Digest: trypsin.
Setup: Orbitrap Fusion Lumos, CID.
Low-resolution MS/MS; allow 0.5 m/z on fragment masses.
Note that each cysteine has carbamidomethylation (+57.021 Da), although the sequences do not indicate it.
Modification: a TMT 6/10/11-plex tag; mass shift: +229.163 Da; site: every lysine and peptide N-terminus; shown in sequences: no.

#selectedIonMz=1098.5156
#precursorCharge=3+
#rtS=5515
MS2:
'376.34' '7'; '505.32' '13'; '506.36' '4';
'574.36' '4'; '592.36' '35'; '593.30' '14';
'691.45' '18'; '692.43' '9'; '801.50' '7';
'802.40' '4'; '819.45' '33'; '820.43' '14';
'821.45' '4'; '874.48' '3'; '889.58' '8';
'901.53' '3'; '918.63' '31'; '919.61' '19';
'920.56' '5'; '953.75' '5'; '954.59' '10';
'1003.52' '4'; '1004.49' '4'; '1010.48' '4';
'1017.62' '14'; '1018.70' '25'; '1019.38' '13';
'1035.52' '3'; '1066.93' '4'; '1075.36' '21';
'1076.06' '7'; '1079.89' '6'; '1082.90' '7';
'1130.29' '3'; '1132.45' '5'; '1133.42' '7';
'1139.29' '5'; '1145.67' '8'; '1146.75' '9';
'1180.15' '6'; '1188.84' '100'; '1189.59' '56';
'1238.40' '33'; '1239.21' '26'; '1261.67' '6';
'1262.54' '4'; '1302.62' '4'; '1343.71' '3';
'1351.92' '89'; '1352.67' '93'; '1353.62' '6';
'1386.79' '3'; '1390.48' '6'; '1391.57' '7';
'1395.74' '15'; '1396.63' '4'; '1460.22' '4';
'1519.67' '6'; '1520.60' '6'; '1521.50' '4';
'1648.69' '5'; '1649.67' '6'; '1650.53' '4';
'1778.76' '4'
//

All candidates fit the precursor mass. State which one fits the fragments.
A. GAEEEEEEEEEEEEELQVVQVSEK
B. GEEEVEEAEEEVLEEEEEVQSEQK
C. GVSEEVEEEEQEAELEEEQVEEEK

(A)
Match counts for b and y ions: 15 for A, 2 for B and 2 for C.

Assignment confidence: 99%
Interpreted peaks:
376.34	y1
505.32	y2
506.36	y2 13C
574.36	y3-H2O
592.36	y3
593.30	y3 13C
691.45	y4
692.43	y4 13C
801.50	y5-H2O
802.40	y5-H2O 13C
819.45	y5
820.43	y5 13C
874.48	b6
889.58	b13^2
901.53	y6-NH3
918.63	y6
919.61	y6 13C
1003.52	b7
1017.62	y7
1018.70	b15^2
1075.36	b16^2
1132.45	b8
1145.67	y8
1188.84	b18^2
1238.40	b19^2
1261.67	b9
1262.54	b9 13C
1351.92	b21^2
1390.48	b10
1519.67	b11
1520.60	b11 13C
1648.69	b12
1649.67	b12 13C